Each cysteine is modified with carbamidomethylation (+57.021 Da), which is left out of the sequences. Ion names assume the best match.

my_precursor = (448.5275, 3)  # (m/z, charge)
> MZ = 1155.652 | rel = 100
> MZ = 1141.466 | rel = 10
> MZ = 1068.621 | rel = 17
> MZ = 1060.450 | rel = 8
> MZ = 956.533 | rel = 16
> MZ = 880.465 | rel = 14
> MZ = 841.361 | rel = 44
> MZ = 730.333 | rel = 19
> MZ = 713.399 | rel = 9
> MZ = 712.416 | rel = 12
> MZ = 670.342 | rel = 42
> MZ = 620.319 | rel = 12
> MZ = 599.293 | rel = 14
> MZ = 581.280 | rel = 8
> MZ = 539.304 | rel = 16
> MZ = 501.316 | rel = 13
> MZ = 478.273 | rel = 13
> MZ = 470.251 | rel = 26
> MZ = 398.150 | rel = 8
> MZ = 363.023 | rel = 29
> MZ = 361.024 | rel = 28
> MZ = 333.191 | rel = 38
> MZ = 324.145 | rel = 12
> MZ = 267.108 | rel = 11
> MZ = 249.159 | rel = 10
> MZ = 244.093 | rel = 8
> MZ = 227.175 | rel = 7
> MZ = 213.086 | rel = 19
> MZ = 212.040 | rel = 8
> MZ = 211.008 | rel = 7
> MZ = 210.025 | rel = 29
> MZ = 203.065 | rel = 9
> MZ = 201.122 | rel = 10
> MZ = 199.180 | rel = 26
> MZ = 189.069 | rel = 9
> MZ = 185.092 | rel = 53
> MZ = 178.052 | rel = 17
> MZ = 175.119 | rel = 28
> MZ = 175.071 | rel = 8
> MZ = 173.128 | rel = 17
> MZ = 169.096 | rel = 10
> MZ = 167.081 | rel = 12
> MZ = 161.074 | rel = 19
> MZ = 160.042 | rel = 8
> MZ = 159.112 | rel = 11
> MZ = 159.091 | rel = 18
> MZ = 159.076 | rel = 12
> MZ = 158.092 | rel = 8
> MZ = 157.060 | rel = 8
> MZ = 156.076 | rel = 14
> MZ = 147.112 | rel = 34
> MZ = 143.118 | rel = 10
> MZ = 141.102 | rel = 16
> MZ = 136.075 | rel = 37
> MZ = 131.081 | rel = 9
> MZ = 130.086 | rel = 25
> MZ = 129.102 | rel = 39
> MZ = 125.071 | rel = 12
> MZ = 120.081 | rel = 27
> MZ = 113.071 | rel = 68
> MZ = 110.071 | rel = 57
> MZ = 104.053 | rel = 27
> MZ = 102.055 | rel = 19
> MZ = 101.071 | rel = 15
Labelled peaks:
- imm H, 110.07
- a2, 185.09
- y6-NH3, 841.36
- y1-H2O, 129.10
- y2, 333.19
- y1, 147.11
- imm M, 104.05
- y3, 470.25
- y1-NH3, 130.09
- b2, 213.09
- y5, 730.33
- imm W, 159.09
- imm Q, 101.07
- y4, 599.29
- int. MQ(+0.98)H, 398.15
- y8, 1060.45
- y4-H2O, 581.28
Interpretation: DPASDQMQ(+0.98)HWK
Confidence: confident
Mods: deamidation on Q8 | Molecular formula: C57H82N16O20S | Error: -0.4 ppm | Intensity explained: 35% | Organism: Homo sapiens

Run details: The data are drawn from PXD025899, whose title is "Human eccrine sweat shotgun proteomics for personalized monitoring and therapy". The specimen is from Homo sapiens. Sample conditions: material: eccrine sweat; clinical group: healthy. The sample was digested using trypsin. Instrument: Q Exactive Plus. Where isotope peaks gave a fragment's charge, it was converted to its singly charged m/z.